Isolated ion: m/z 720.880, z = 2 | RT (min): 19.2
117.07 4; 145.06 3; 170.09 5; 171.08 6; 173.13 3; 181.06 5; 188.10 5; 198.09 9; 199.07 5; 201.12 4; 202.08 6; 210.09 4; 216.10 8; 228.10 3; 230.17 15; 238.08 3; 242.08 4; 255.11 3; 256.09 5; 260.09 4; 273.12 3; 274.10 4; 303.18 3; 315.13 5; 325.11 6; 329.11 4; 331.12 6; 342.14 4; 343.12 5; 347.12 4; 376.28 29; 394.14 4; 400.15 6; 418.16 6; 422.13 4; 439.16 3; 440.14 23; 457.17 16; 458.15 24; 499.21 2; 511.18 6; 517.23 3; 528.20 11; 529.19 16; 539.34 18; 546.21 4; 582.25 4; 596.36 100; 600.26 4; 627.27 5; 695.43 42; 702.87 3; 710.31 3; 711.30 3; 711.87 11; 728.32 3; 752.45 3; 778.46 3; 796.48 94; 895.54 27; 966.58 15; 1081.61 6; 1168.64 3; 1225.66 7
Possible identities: {"QSGSDAVTVGYK[+229.1629]": 0.99}
Mods: a TMT 6/10/11-plex tag on K12
Formula: C59[13C]4H102N15[15N]O22
Theoretical neutral mass: 1439.7459 Da
Bond coverage: 10 of 11
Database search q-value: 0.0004
Protein match: Uncharacterized protein (EU348_12900, A0A411DNS8)
Measured neutral mass: 1439.745 Da
Order not fixed by the main ion series: Q1-S2
Fragment annotation: int SG-CO = 117.07, int SG = 145.06, int VT-CO = 173.13, a2 = 188.10, b2-H2O = 198.09, b2-NH3 = 199.07, int VT = 201.12, b2 = 216.10, whole tag = 230.17, int GSD-H2O = 242.08, b3-H2O = 255.11, b3-NH3 = 256.09, int GSD = 260.09, b3 = 273.12, int SDA = 274.10, int GSDA = 331.12, b4-H2O = 342.14, b4-NH3 = 343.12, int SGSD = 347.12, y1 = 376.28, b5-H2O = 457.17, b5-NH3 = 458.15, b6-H2O = 528.20, b6-NH3 = 529.19, y2 = 539.34, b6 = 546.21, y3 = 596.36, b7-H2O = 627.27, y4 = 695.43, parent-H2O++ = 711.87, b8-H2O = 728.32, y5-H2O = 778.46, y5 = 796.48, y6 = 895.54, y7 = 966.58, y8 = 1081.61, y9 = 1168.64, y10 = 1225.66

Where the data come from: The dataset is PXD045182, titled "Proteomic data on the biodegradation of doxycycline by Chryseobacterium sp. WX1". The sample was taken from Chryseobacterium sp. P567. Protein cleavage by trypsin. Setup: Orbitrap Exploris 480, HCD.